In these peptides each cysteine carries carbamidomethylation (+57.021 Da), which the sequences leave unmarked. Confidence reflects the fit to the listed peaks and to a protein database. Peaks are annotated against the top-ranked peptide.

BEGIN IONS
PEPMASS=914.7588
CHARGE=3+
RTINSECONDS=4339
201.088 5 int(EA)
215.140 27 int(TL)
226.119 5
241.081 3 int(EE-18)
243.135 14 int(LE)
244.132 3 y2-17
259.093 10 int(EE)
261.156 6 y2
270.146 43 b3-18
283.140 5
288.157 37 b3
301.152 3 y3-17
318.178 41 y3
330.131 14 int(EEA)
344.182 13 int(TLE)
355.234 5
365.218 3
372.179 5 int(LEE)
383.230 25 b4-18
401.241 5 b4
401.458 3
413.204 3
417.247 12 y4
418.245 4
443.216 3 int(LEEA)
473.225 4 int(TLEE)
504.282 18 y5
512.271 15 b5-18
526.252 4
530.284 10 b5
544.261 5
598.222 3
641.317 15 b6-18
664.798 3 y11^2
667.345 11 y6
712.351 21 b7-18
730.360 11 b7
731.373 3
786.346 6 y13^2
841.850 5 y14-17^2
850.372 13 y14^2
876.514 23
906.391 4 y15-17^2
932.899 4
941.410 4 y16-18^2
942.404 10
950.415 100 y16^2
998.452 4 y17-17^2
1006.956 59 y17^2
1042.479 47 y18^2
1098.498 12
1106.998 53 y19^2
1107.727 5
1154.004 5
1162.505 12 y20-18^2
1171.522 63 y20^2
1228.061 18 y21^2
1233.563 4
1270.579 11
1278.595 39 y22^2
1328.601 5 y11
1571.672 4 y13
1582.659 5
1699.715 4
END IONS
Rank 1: SVTLEEAIAEQNESERCEYSVGNK (prob. 99%)
PTMs: only the fixed ones | Molecular formula: C112H180N32O46S | Matched intensity: 87% | Protein match: BCL-6 corepressor (BCOR, Q6W2J9) | Stretches of unproven order: S1-V2, A9-E10, N12-E13, S14-E18, N23-K24

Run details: The sample material stems from Homo sapiens. Recorded for this sample: treatment: SP1 motif DNA; method: label-free; reduction/alkylation: DTT and iodoacetamide. Digestion: trypsin. Fragmentation was done with HCD.